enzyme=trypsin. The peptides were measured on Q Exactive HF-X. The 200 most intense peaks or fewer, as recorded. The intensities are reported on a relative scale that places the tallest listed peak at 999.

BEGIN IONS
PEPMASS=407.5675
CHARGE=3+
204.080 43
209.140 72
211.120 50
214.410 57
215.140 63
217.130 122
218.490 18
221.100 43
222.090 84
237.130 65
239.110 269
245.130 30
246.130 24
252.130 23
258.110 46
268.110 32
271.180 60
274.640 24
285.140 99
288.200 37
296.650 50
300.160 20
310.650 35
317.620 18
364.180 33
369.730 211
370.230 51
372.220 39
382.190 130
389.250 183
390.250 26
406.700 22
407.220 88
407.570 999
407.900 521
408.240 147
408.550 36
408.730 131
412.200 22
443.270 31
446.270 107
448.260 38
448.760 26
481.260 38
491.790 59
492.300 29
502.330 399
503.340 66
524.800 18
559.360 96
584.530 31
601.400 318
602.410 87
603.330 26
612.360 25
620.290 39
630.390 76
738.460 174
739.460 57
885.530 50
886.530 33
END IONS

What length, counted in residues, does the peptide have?
Length: 10 residues.

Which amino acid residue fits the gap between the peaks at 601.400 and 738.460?
A difference of 137.060 is observed; it matches histidine (H), residue mass 137.059.

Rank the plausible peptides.
THPFHVITLR [almost certain]

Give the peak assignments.
y2 288.200
y3 389.250
y4 502.330
y5 601.400
y6 738.460
y6^2 369.730
y7 885.530
y7^2 443.270
y8^2 491.790
b2 239.110
b5 620.290
b5^2 310.650
y2-17 271.180
y3-17 372.220
b2-18 221.100
a2 211.120
IT internal 215.140
y6^2 iso1 370.230
y3 iso1 390.250
y6 iso1 739.460
y7 iso1 886.530

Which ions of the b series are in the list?
b2 and b5.

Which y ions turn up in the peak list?
y2, y3, y4, y5, y6, y7 and y8.

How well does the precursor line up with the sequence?
Compared with the calculated m/z (407.5681), the error amounts to -1.6 ppm.